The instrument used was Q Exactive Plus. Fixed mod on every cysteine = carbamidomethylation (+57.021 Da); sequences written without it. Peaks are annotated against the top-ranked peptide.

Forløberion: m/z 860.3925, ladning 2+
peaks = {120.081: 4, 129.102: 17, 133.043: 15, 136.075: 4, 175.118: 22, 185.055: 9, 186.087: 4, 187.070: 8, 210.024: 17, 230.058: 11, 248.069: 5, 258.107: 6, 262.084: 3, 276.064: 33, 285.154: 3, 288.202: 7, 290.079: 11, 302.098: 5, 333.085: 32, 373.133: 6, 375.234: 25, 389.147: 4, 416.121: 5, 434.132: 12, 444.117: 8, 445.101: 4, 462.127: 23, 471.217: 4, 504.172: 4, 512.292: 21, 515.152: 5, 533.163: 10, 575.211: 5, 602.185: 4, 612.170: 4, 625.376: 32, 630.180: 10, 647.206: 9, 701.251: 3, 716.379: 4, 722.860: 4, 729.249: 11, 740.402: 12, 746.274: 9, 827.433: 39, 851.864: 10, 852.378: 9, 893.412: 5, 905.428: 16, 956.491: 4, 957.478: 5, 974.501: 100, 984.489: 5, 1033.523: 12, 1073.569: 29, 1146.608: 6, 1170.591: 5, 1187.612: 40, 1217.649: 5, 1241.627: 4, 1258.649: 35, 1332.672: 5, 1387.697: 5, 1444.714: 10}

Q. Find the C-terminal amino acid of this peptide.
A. R = arginine.

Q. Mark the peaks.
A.
m/z 175.118: y1+ +R
m/z 288.202: y2+ +L
m/z 375.234: y3+ +S
m/z 512.292: y4+ +H
m/z 625.376: y5+ +L
m/z 740.402: y6+ +D
m/z 827.433: y7+ +S
m/z 974.501: y8+ +F
m/z 1073.569: y9+ +V
m/z 1187.612: y10+ +N
m/z 1258.649: y11+ +A
m/z 1387.697: y12+ +E
m/z 1444.714: y13+ +G
m/z 722.860: y13++
m/z 276.064: b2+ +CD
m/z 333.085: b3+ +G
m/z 462.127: b4+ +E
m/z 533.163: b5+ +A
m/z 647.206: b6+ +N
m/z 746.274: b7+ +V
m/z 956.491: y8-H2O+
m/z 957.478: y8-NH3+
m/z 1170.591: y10-NH3+
m/z 1241.627: y11-NH3+
m/z 444.117: b4-H2O+
m/z 515.152: b5-H2O+
m/z 630.180: b6-NH3+
m/z 729.249: b7-NH3+
m/z 133.043: a1+
m/z 248.069: a2+
m/z 434.132: a4+
m/z 186.087: internal AN
m/z 187.070: internal GE
m/z 258.107: internal GEA
m/z 285.154: internal ANV
m/z 302.098: internal DGE
m/z 373.133: internal DGEA
m/z 120.081: immonium F

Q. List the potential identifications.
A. CDGEANVFSDLHSLR
How sure: high

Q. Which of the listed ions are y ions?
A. y1, y2, y3, y4, y5, y6, y7, y8, y9, y10, y11, y12 and y13.

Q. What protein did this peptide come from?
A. LINE-1 type transposase domain-containing protein 1 (L1td1, Q587J6), residues 246 to 260.

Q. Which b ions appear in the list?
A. b2, b3, b4, b5, b6 and b7.

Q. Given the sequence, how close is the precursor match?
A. By calculation the m/z is 860.3914, which means an error of +1.3 ppm.